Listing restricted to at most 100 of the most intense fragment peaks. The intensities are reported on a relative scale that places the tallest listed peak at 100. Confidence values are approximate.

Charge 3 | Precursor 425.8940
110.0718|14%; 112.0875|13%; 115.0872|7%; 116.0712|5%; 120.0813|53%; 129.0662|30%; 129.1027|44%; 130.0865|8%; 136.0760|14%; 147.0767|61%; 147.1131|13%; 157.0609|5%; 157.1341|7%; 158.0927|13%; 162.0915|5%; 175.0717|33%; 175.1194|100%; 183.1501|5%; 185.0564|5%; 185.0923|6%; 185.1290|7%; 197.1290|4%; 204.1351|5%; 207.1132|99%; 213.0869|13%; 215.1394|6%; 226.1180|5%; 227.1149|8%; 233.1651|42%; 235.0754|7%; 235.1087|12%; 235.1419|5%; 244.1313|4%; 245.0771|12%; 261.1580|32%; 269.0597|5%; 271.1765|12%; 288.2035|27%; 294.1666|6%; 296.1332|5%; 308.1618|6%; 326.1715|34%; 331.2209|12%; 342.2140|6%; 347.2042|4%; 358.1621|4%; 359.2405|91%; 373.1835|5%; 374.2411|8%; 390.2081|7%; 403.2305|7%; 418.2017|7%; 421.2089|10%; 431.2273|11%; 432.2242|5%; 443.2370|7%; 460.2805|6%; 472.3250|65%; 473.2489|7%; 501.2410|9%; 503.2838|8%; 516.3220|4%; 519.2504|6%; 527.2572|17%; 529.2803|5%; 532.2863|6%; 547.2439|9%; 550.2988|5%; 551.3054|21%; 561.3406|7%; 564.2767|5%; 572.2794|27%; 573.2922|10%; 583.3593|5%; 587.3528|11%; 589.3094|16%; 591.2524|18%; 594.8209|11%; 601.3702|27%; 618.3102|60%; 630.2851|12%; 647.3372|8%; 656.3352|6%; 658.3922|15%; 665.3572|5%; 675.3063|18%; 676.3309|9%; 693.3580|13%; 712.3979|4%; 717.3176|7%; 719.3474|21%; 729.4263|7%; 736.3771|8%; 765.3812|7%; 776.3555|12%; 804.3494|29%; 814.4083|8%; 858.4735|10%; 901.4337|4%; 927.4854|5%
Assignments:
* 175.1194 = y1
* 288.2035 = y2
* 359.2405 = y3
* 472.3250 = y4
* 601.3702 = y5
* 729.4263 = y6
* 858.4735 = y7
* 551.3054 = y9^2
* 594.8209 = y10^2
* 175.0717 = b2
* 418.2017 = b4
* 547.2439 = b5
* 675.3063 = b6
* 804.3494 = b7
* 158.0927 = y1-NH3
* 271.1765 = y2-NH3
* 342.2140 = y3-NH3
* 583.3593 = y5-H2O
* 712.3979 = y6-NH3
* 157.0609 = b2-H2O
* 147.0767 = a2
* 390.2081 = a4
* 519.2504 = a5
* 776.3555 = a7
* 373.1835 = int. SRE
* 501.2410 = int. SREQ
* 112.0875 = imm. R-NH3
Top candidate: SSSREQELALR (99%)
Modified residues: none
Chemical formula: C51H90N18O20
Calculated mass: 1274.6579 Da
Precursor mass error: +1.8 ppm
Matched intensity: 39%
Backbone bonds with an ion: 9 of 10
Protein match: Midasin (MDN1, Q9NU22)
Species: Homo sapiens
Measured neutral mass: 1274.660 Da
Order taken from the database: S3-R4

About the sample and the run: In terms of species, the sample is from Homo sapiens. Recorded for this sample: strain: HEK293T; material: cells; method: Q Exactive, data-dependent MS/MS. Enzymatic digestion was performed using trypsin. Fragmentation was done with HCD.